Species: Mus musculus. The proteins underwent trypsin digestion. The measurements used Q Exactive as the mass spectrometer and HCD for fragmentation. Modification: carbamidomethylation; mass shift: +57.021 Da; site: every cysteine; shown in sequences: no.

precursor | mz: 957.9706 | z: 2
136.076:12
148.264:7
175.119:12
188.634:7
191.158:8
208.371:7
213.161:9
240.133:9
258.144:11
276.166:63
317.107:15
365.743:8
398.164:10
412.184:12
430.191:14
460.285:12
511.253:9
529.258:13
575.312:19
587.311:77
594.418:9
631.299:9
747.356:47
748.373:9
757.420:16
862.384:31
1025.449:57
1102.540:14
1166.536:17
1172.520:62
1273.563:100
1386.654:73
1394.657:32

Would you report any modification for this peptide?
The answer is no.

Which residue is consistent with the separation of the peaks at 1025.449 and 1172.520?
The residue matching the gap of 147.071 is phenylalanine (F), residue mass 147.068.

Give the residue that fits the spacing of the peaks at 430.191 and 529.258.
The distance between the peaks is 99.067, which fits the residue mass of valine (V), 99.068.

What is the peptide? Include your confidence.
#1 IGSGDVLTFYDGDDLTAR: fairly confident

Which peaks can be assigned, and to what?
{"175.119": "y1 +R", "460.285": "y4 +LTA", "575.312": "y5 +D", "747.356": "y7 +GD", "862.384": "y8 +D", "1025.449": "y9 +Y", "1172.520": "y10 +F", "1273.563": "y11 +T", "1386.654": "y12 +L", "258.144": "b3 +IGS", "430.191": "b5 +GD", "529.258": "b6 +V", "240.133": "b3-H2O", "412.184": "b5-H2O", "511.253": "b6-H2O", "213.161": "VL internal", "317.107": "GSGD internal", "136.076": "imm Y"}

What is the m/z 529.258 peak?
m/z 529.258 is assigned as b6, that is, the first 6 residues (IGSGDV), charge 1+.

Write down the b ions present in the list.
b3, b5 and b6.

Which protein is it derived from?
Seizure protein 6 (Sez6, Q7TSK2), residues 637 to 654.

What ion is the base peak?
At m/z 1273.563: y11, corresponding to the last 11 residues (TFYDGDDLTAR), charge 1+.